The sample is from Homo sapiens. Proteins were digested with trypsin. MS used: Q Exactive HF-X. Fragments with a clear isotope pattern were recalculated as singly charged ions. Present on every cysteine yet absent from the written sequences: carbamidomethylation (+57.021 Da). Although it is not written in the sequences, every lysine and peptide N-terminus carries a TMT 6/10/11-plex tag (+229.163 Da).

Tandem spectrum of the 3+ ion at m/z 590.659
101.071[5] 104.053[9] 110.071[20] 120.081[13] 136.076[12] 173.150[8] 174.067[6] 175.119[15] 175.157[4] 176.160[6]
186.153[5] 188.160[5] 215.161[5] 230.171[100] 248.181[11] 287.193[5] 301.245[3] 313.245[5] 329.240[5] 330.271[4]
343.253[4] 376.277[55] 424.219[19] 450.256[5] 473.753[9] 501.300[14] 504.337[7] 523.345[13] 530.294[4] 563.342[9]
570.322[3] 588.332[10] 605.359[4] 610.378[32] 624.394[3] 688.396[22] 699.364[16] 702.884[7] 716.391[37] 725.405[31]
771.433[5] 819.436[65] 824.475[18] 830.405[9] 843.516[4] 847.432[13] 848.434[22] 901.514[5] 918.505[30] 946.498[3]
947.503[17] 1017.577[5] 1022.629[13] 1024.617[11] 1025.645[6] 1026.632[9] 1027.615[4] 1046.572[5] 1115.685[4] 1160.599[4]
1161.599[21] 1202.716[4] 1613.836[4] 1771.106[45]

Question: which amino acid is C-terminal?
It is lysine (K).

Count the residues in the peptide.
It contains 11 residues.

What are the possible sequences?
  RDSQMVVDSFK	0.99

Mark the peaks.
intact tag (230.17), a5 (819.44), y1 (376.28), b4 (716.39), y3 (610.38), y4 (725.41), a6 (918.51), a4 (688.40), b5(2+) (424.22), y5 (824.48), b4-NH3 (699.36), b2 (501.30), y2 (523.35), F immonium (120.08), b5 (847.43), b3 (588.33), b6(2+) (473.75), M immonium (104.05), b5-NH3 (830.41), Q immonium (101.07), b8 (1160.60), b3-H2O (570.32), b6 (946.50)

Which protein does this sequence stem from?
Formin-binding protein 1-like (FNBP1L, Q5T0N5), residues 262 to 272.

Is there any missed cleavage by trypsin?
1 found, after R1.